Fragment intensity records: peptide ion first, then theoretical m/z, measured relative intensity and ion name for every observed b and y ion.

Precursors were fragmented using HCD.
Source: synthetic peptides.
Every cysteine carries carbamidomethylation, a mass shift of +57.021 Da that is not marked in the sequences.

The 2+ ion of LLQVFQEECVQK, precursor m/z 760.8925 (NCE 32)
147.113  0.14 (y1),
227.175  0.37 (b2),
275.171  0.17 (y2),
355.234  0.82 (b3),
454.302  0.11 (b4),
534.270  0.33 (y4),
601.371  0.03 (b5),
647.808  0.02 (y10 2+),
663.313  0.26 (y5),
792.356  0.39 (y6),
858.472  0.02 (b7),
920.414  0.33 (y7),
1067.483  1.00 (y8),
1166.551  0.48 (y9),
1294.610  0.16 (y10)

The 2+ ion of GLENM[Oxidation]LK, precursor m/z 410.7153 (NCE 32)
147.113  0.19 (y1),
171.113  0.46 (b2),
260.197  0.25 (y2),
382.205  0.02 (y6 2+),
407.232  0.17 (y3),
521.275  0.46 (y4),
650.318  1.00 (y5)

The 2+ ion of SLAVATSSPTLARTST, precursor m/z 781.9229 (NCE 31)
201.123  0.41 (b2),
272.160  1.00 (b3),
371.229  0.24 (b4),
423.738  0.04 (y8 2+),
442.266  0.10 (b5),
464.246  0.09 (y4),
535.283  0.10 (y5),
543.314  0.04 (b6),
630.346  0.01 (b7),
646.346  0.02 (y13 2+),
648.367  0.03 (y6),
717.378  0.02 (b8),
749.415  0.03 (y7),
814.430  0.02 (b9),
846.468  0.76 (y8),
915.478  0.03 (b10),
933.500  0.40 (y9),
1020.532  0.49 (y10),
1121.580  0.59 (y11),
1192.617  0.71 (y12),
1291.685  0.12 (y13),
1362.722  0.06 (y14)